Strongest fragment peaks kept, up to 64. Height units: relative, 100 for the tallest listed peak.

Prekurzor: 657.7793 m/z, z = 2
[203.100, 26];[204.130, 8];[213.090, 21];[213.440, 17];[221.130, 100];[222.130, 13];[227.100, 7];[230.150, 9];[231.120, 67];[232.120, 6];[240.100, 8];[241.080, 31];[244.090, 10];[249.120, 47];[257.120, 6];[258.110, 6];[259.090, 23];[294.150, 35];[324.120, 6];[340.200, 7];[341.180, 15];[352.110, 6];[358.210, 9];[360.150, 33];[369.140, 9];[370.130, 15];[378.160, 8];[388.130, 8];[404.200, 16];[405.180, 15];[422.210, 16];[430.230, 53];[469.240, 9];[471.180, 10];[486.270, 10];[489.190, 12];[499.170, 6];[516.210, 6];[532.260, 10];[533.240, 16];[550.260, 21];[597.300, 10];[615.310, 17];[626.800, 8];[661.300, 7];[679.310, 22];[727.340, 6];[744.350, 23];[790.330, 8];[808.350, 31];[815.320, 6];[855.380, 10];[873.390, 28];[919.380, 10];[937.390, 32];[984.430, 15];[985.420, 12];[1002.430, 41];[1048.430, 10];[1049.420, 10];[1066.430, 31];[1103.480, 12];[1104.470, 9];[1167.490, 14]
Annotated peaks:
y2 +M[+15.9949]K 294.15
y3 +Q 422.21
y4 +Q 550.26
y5 +E 679.31
y6 +E 808.35
y7 +E 937.39
y8 +E 1066.43
y9 +T 1167.49
b2 +FT 249.12
b3 +E 378.16
y2-CH4SO 230.15
y3-CH4SO 358.21
y3-NH3 405.18
y4-CH4SO 486.27
y4-NH3 533.24
y5-CH4SO 615.31
y5-H2O 661.30
y6-CH4SO 744.35
y6-H2O 790.33
y7-CH4SO 873.39
y7-H2O 919.38
y8-CH4SO 1002.43
y8-H2O 1048.43
y8-NH3 1049.42
y9-CH4SO 1103.48
b3-H2O 360.15
b4-H2O 489.19
a2 221.13
int. EE-H2O 241.08
int. EQ 258.11
int. EE 259.09
Proposed sequence: FTEEEEQQM[+15.9949]K (confidence 0.99)
Elemental formula: C54H83N13O23S; Monoisotopic mass: 1313.5445 Da; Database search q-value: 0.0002; Source protein: Proline dehydrogenase (Prodh, F1MAR6); Protein positions: 374-383; Species: Rattus norvegicus; Observed mass: 1313.544 Da; Order not shown by the fragments: M9-K10

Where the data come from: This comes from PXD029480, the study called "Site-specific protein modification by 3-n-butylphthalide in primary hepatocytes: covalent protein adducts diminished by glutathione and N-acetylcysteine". Origin (species): Rattus norvegicus. The digest was prepared with trypsin. The instrument was Q Exactive HF-X.